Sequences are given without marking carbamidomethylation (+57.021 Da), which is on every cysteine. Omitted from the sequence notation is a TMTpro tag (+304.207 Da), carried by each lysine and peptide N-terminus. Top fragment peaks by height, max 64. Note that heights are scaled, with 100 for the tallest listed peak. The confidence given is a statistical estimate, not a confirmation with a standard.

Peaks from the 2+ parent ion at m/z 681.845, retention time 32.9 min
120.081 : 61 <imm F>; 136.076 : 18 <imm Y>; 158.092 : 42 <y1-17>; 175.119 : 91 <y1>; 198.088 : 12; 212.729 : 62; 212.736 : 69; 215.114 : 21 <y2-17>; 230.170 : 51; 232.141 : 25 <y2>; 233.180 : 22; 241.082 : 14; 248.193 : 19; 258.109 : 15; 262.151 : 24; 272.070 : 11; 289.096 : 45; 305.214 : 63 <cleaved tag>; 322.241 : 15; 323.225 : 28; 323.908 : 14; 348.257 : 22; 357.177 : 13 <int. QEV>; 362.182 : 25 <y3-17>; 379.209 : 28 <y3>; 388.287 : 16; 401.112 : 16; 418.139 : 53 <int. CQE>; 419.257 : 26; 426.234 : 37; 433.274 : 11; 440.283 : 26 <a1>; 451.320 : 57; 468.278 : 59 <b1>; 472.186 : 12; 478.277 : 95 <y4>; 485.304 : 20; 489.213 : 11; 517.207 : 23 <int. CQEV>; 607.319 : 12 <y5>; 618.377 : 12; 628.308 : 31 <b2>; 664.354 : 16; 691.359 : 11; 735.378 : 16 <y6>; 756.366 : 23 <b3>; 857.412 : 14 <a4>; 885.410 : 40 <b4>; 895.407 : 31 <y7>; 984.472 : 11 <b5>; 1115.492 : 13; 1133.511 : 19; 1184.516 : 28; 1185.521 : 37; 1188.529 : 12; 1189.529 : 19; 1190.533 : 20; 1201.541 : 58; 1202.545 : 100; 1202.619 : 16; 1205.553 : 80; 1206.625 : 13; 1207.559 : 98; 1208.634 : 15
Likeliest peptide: YCQEVFGR (prob. 0.99)
Mods: only the fixed ones | Explained intensity: 41% | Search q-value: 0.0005 | Observed mass: 1361.675 Da

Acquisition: The sample was sourced from Rattus norvegicus. Digestion of the proteins employed trypsin. MS/MS on Orbitrap Fusion, fragmentation by HCD.